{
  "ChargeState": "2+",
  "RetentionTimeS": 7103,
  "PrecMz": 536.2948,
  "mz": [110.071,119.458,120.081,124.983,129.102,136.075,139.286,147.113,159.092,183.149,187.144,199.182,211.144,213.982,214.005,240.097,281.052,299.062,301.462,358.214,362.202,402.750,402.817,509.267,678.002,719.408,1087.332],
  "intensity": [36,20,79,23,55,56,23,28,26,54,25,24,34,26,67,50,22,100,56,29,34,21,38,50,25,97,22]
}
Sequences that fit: {"[Gln->pyro-Glu]-QQIPIFSQK": "99%"}
PTMs: cyclisation to pyroglutamate on the N-terminus
Elemental formula: C50H78N12O14
Calculated mass: 1070.5760 Da
Mass error: -0.9 ppm
Share of listed intensity explained: 38%
Cleavages seen: 5 of 8
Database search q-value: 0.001
Order taken from the database: Q1-Q2, P4-I5, S7-Q8
Peak annotations:
m/z 147.113: y1
m/z 362.202: y3
m/z 509.267: y4
m/z 719.408: y6
m/z 240.097: b2
m/z 129.102: y1-H2O
m/z 358.214: internal PIF
m/z 120.081: immonium F

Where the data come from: Sample: Sus scrofa domesticus. The enzyme used for digestion was trypsin. The measurements used Q Exactive HF as the mass spectrometer and HCD for fragmentation.